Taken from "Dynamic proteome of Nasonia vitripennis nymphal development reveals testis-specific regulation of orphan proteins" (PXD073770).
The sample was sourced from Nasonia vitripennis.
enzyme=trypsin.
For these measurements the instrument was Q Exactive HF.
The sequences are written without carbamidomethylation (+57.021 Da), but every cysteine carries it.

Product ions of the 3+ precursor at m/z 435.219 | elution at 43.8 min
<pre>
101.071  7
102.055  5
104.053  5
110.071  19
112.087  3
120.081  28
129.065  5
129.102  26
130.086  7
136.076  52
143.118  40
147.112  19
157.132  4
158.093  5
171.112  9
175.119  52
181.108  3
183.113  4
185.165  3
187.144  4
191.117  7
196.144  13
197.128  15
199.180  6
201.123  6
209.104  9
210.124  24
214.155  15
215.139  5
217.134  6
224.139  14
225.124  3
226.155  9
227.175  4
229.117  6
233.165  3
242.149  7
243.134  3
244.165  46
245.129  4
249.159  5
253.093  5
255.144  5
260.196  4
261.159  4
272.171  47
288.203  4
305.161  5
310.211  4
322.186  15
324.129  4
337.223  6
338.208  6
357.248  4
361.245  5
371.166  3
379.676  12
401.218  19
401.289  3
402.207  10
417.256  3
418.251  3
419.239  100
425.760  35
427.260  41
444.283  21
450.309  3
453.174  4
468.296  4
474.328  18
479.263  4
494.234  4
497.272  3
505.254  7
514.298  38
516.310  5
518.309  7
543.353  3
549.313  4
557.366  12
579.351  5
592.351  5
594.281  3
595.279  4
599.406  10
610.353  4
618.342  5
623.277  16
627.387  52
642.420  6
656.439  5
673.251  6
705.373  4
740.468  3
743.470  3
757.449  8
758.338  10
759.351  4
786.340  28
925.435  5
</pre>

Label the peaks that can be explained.
102.055 Imm-E; 110.071 Imm-H; 112.087 Imm-R-NH3; 120.081 Imm-F; 136.076 Imm-Y; 143.118 a2; 158.093 y1-NH3; 171.112 b2; 175.119 y1; 210.124 y3^2; 214.155 a3; 224.139 b3-H2O; 242.149 b3; 305.161 y2-NH3; 322.186 y2; 324.129 internal-AHD; 419.239 y3; 453.174 internal-AHDE; 494.234 b5; 518.309 y4; 595.279 a6; 623.277 b6; 786.340 b7; 925.435 y7

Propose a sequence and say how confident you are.
GIAHDEYVPFR, 99%

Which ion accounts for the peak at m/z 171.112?
Peak at m/z 171.112, assigned b2: the first 2 residues (GI), charge 1+.